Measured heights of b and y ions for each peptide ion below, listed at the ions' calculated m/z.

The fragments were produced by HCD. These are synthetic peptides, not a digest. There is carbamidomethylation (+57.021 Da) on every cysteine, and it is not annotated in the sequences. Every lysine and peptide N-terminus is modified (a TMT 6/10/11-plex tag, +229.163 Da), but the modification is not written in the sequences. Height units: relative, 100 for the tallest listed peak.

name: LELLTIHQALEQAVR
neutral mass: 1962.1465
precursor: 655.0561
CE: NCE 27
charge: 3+
525.331[75] b(7)²⁺
526.286[75] y(9)²⁺
589.361[100] b(8)²⁺
624.879[50] b(9)²⁺
715.410[25] y(6)
786.447[50] y(7)
912.597[25] b(6)
914.505[50] y(8)
$$$$

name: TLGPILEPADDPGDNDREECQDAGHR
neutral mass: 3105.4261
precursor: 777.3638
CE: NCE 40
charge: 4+
175.119[36] y(1)
312.178[3] y(2)
331.218[17] b(1)
369.199[5] y(3)
440.236[54] y(4)
444.302[16] b(2)
501.323[100] b(3)
555.263[4] y(5)
598.376[9] b(4)
629.273[14] y(10)²⁺
683.322[3] y(6)
711.460[93] b(5)
743.808[20] y(12)²⁺
801.321[3] y(13)²⁺
824.544[25] b(6)
829.832[4] y(14)²⁺
843.353[7] y(7)
878.359[75] y(15)²⁺
935.872[3] y(16)²⁺
953.587[20] b(7)
972.395[4] y(8)
993.386[1] y(17)²⁺
1028.904[2] y(18)²⁺
1077.431[5] y(19)²⁺
1101.438[6] y(9)
$$$$

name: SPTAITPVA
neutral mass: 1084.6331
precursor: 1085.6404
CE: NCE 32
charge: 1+
189.123[1] y(2)
286.176[11] y(3)
317.202[39] b(1)
387.224[9] y(4)
515.303[19] b(3)
586.340[91] b(4)
699.424[100] b(5)
769.445[6] y(8)
800.472[95] b(6)
897.524[2] b(7)
996.593[9] b(8)
$$$$

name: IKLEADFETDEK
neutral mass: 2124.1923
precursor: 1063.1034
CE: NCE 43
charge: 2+
343.254[52] b(1)
376.276[76] y(1)
505.318[100] y(2)
564.855[10] b(6)²⁺
620.345[14] y(3)
700.512[64] b(2)
702.911[2] b(8)²⁺
721.393[17] y(4)
813.596[20] b(3)
850.436[4] y(5)
942.639[26] b(4)
997.504[15] y(6)
1013.676[7] b(5)
1128.703[31] b(6)
1183.568[5] y(8)
1404.814[5] b(8)
$$$$

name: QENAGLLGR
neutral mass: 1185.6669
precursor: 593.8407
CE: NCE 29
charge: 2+
175.119[57] y(1)
232.140[11] y(2)
345.224[4] y(3)
358.229[42] b(1)
487.271[52] b(2)
515.330[14] y(5)
586.367[20] y(6)
601.314[24] b(3)
672.351[21] b(4)
700.410[54] y(7)
729.373[54] b(5)
829.453[52] y(8)
842.457[100] b(6)
955.541[58] b(7)
1012.562[45] b(8)
$$$$